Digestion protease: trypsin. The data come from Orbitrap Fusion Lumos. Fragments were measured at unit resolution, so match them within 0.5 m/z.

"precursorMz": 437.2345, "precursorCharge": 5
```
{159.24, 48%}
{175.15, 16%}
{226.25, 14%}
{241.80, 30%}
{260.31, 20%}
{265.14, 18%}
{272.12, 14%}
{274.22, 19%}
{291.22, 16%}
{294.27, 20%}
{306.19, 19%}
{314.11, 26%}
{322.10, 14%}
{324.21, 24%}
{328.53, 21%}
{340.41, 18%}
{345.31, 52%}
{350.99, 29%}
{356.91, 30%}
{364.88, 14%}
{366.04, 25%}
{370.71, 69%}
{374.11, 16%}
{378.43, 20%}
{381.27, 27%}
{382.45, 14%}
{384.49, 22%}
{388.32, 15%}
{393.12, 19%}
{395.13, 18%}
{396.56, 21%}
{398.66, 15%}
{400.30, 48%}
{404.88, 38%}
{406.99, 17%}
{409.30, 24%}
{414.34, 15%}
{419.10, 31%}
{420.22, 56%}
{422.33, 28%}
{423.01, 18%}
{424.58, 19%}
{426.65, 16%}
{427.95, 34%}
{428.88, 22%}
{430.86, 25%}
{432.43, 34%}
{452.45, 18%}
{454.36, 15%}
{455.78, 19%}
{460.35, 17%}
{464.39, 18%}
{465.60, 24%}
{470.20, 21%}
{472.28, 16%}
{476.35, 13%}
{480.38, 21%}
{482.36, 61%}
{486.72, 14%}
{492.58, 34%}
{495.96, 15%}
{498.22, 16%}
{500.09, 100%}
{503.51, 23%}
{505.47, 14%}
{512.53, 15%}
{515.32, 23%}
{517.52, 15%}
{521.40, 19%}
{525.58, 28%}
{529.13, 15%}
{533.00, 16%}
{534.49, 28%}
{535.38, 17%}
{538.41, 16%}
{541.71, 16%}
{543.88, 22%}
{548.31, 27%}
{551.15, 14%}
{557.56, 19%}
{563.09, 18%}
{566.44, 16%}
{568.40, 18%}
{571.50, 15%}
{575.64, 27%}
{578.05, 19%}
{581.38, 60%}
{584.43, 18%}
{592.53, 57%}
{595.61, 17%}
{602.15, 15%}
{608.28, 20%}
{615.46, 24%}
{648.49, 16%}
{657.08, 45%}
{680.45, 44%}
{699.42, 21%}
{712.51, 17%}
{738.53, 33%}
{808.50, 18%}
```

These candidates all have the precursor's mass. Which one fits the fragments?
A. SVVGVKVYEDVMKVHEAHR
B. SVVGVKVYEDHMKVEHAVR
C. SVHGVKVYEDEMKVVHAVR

C (SVHGVKVYEDEMKVVHAVR). Matched b and y ions stand at 7 for A, 13 for B and 29 for C.

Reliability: 99%
Peaks accounted for: a(2)+ 159.24, y(1)+ 175.15, y(2)+ 274.22, b(3)-H2O+ 306.19, b(3)+ 324.21, y(3)+ 345.31, y(9)+++ 356.91, b(4)+ 381.27, y(7)++ 404.88, y(4)-H2O+ 464.39, b(5)+ 480.38, y(4)+ 482.36, y(5)+ 581.38, y(10)++ 592.53, y(11)++ 657.08, y(6)+ 680.45, y(12)++ 738.53, y(7)+ 808.50